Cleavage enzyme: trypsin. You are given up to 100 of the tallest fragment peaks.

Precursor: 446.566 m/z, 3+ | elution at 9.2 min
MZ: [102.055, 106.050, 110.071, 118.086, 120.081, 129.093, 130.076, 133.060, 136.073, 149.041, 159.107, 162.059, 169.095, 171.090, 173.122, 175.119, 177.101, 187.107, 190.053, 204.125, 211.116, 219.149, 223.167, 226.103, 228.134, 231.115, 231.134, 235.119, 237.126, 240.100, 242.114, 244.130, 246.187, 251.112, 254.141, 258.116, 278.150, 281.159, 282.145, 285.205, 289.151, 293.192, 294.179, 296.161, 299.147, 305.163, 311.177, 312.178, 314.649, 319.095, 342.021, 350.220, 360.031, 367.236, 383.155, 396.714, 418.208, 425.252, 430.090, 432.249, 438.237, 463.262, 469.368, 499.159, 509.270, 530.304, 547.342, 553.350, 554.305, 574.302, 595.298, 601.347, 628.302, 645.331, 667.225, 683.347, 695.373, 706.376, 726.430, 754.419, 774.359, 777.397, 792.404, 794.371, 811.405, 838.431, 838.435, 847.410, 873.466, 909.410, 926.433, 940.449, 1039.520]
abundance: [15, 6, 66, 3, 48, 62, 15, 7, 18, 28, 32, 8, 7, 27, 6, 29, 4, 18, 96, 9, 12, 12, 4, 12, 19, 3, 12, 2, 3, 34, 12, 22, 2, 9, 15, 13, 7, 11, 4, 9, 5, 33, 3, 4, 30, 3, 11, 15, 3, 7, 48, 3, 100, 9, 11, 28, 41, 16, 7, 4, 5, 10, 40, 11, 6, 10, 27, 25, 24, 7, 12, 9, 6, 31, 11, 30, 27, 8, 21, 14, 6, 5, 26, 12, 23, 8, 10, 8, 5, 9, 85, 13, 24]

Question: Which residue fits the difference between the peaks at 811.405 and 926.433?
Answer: The gap is 115.028, which matches aspartate (D), residue mass 115.027.

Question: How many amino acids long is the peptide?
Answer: Number of residues: 11.

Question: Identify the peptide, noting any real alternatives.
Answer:
* LNAIDQEELHR (confidence 99%)

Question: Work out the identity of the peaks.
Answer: immonium E (102.055) | immonium H (110.071) | y1 (175.119) | b2 (228.134) | b3-18 (281.159) | b3-17 (282.145) | y2 (312.178) | b5-18 (509.270) | y4 (554.305) | y5 (683.347) | y6 (811.405) | y7-17 (909.410) | y7 (926.433) | y8 (1039.520)

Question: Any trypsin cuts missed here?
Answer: The peptide contains none.

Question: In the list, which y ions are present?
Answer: y1, y2, y4, y5, y6, y7 and y8.

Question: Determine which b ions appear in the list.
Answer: b2.